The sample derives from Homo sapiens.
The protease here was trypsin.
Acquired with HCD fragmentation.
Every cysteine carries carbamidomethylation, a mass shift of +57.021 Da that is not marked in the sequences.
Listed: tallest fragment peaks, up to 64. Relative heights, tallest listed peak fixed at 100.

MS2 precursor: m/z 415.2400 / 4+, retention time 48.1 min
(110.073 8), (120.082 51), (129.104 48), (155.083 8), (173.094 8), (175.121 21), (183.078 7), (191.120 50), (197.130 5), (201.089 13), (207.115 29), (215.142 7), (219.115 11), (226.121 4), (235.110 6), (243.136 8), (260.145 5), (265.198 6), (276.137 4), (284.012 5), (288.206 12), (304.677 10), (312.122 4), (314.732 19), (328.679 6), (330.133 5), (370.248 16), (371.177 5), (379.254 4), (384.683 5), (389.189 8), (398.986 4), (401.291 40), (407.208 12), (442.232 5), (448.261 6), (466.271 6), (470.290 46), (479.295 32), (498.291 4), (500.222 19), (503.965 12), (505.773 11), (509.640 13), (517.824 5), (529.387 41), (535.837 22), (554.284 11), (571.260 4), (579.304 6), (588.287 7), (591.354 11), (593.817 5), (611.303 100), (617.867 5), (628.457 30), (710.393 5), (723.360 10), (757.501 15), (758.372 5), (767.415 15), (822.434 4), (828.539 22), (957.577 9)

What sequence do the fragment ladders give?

Since the precursor at m/z 415.2400 has charge 4+, its neutral mass is 1656.931 Da.

With water plus a proton (19.018) as the starting point, the y ladder from the C-terminus reads:
y1 175.121: +156.103 = R
y2 288.206: +113.085 = L/I
y3 401.291: +113.085 = L/I
y4 529.387: +128.096 = K
y5 628.457: +99.070 = V
y6 757.501: +129.044 = E
y7 828.539: +71.038 = A
y8 957.577: +129.038 = E
From the last y ion to the intact peptide (MH+): 700.36 = a gap, left open

For the b series, read from the N-terminus and start from a proton (1.007):
b2 260.145: +259.138 = a gap (could be K + M, in either order)
b3 389.189: +129.044 = E
b5 588.287: +199.098 = a gap (could be A + Q, in either order)

Joining the ladders at b 588.287 and y 957.577: 113.08 = L/I

Reading, N- to C-terminus: [gap 259.138]E[gap 199.098]LEAEVKLLR (unresolved stretches are given as masses). Read L as L or I.

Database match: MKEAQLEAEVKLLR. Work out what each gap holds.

259.138: MK, 259.135 by calculation
199.098: AQ, 199.096 by calculation
Whole peptide: calculated 1656.923 Da, measured 1656.931.

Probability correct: 0.99
Peaks accounted for: 173.09: int(EA-CO), 175.12: y1, 183.08: int(EA-H2O), 201.09: int(EA), 215.14: int(LE-CO), 243.14: int(LE), 260.15: b2, 265.20: y4²⁺, 288.21: y2, 312.12: int(EAE-H2O), 314.73: y5²⁺, 330.13: int(EAE), 370.25: y6-H2O²⁺, 371.18: b3-H2O, 379.25: y6²⁺, 389.19: b3, 401.29: y3, 442.23: int(EAQL), 470.29: y8-H2O²⁺, 479.30: y8²⁺, 509.64: y13³⁺, 529.39: y4, 535.84: y9²⁺, 571.26: b5-NH3, 588.29: b5, 591.35: y10-NH3²⁺, 628.46: y5, 757.50: y6, 828.54: y7, 957.58: y8